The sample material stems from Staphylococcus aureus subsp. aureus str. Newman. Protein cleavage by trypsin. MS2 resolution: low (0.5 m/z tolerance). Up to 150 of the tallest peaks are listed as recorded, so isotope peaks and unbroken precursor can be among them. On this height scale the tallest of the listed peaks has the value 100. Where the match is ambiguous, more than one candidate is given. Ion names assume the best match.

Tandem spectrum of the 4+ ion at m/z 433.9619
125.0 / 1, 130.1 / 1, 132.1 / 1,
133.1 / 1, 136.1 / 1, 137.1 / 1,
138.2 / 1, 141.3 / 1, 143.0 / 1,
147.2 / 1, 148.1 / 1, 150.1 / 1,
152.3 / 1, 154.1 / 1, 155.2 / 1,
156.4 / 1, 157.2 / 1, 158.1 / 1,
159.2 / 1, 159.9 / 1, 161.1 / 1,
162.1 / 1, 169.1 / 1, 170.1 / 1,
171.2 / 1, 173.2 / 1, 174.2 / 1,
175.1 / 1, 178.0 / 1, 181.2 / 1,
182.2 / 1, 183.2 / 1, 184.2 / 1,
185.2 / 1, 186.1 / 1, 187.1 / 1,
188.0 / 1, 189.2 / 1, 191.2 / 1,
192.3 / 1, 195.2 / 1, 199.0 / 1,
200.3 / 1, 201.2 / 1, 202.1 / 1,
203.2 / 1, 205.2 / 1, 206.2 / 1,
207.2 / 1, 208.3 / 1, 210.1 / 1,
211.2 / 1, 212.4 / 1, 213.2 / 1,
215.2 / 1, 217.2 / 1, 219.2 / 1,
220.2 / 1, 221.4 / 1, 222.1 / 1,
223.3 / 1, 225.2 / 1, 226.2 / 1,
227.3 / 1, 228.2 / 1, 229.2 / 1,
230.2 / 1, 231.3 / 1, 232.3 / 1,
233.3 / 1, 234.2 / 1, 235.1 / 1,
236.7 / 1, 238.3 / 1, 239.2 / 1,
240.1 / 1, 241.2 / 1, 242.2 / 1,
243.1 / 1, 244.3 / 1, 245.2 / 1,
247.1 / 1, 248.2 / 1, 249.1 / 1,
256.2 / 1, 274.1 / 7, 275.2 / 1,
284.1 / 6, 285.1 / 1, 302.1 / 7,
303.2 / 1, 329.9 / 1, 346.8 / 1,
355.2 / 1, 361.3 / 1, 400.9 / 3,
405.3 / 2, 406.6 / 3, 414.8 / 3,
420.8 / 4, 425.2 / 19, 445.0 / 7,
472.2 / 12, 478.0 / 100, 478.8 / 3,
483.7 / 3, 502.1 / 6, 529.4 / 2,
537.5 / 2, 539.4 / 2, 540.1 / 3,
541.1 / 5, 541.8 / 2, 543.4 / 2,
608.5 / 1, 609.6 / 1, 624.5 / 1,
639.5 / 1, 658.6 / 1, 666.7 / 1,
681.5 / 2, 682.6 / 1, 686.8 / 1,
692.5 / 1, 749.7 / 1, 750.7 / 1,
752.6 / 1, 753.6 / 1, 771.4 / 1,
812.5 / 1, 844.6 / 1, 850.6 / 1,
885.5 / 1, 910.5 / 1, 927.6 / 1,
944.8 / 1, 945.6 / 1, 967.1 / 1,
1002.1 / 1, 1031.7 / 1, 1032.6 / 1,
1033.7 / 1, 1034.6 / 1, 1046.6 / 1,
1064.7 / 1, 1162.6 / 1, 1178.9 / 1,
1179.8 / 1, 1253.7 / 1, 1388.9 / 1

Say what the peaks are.
y12+++ at 478.0, y12-H2O+++ at 472.2, b2+ at 302.1, y11+++ at 445.0, a2+ at 274.1, b2-H2O+ at 284.1, y9++ at 541.1, y10+++ at 406.6, y8++ at 483.7, y13+++ at 540.1, b9-H2O++ at 529.4

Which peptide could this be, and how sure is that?
DWVDK[+8.0142]DGNHFDQLK[+8.0142]
ID confidence: 99%

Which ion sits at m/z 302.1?
The peak at m/z 302.1 belongs to b2+, i.e. the first 2 residues (DW), charge 1+.

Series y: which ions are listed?
y8, y9, y10, y11, y12 and y13.